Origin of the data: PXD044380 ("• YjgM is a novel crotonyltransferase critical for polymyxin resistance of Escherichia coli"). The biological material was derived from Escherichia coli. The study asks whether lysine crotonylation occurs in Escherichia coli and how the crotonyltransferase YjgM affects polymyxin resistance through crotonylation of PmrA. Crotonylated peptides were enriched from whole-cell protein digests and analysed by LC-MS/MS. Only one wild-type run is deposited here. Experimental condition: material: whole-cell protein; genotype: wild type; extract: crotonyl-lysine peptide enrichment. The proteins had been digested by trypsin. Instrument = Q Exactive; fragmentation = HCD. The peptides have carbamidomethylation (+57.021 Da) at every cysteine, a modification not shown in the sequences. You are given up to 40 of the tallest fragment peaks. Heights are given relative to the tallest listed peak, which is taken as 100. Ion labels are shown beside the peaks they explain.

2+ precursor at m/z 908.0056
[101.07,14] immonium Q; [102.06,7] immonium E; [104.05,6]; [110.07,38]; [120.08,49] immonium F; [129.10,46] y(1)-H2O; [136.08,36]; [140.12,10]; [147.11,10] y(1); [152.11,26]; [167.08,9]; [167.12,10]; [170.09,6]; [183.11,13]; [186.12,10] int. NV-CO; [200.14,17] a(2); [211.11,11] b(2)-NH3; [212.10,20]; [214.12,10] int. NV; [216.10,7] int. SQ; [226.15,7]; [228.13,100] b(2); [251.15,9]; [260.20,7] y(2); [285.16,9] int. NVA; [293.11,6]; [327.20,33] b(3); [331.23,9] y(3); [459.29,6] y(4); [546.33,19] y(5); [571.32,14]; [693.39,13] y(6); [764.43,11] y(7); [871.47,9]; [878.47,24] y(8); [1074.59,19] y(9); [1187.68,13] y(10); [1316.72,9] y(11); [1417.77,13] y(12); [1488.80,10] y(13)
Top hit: INVATELK[Crotonyl]NAFSQALK
How sure: secure, 99%
Formula: C82H135N21O25
Monoisotopic mass: 1813.9938 Da
Mass error: +1.6 ppm
Intensity explained: 68%
Protein match: D-tagatose-1,6-bisphosphate aldolase subunit GatY (gatY, Q8X4R2)
Protein positions: 229-244
Neutral mass: 1813.997 Da
Order not shown by the fragments: I1-N2